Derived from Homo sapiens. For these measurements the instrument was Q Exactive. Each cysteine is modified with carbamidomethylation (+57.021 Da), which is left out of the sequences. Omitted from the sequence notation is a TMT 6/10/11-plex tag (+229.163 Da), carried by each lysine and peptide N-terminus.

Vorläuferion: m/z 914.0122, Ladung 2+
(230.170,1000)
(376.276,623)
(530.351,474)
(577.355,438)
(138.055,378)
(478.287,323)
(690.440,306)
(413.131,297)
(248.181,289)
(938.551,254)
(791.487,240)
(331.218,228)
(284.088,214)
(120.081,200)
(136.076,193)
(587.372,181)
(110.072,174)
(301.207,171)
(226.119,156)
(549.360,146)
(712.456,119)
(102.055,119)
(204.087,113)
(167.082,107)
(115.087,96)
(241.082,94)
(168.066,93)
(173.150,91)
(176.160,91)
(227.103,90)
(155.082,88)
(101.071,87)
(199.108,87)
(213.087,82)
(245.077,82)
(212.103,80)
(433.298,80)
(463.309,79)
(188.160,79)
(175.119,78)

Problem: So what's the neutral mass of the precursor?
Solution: 1826.010 Da, found by subtracting 1.00728 from the m/z and multiplying the difference by 2.

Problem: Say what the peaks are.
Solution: 376.28 -> y1+ +K | 433.30 -> y2+ +G | 530.35 -> y3+ +P | 331.22 -> b1+ +T | 478.29 -> b2+ +F | 577.36 -> b3+ +V | 690.44 -> b4+ +L | 791.49 -> b5+ +T | 712.46 -> y5-H3PO4+ | 938.55 -> y7-H3PO4+ | 549.36 -> a3+ | 155.08 -> internal PG | 199.11 -> internal TP | 227.10 -> internal PE | 102.06 -> Imm-E | 120.08 -> Imm-F | 230.17 -> cleaved tag

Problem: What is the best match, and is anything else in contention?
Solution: TFVLTPELS(ph)PGK
Confidence: 0.90
Other contenders: n/a

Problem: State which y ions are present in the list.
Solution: y1, y2 and y3.

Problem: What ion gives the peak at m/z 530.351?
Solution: m/z 530.351: y3+, the last 3 residues (PGK), charge 1+.

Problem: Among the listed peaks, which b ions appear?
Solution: b1, b2, b3, b4 and b5.